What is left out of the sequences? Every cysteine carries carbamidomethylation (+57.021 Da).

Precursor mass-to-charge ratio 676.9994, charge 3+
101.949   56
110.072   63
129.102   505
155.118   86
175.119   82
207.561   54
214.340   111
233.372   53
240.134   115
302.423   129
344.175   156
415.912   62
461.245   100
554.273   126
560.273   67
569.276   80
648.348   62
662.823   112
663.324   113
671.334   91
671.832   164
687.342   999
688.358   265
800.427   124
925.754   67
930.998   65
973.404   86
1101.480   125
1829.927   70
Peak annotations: no assignments
Matches: no peptide assigned
Observed mass: 2027.976 Da

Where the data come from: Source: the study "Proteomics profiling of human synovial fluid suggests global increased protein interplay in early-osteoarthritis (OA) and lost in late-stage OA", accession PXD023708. Species of origin: Homo sapiens. Sample details: material: synovial fluid; clinical group: knee osteoarthritis. Proteolytic enzyme: trypsin. Instrument: Q Exactive HF-X; fragmentation: HCD.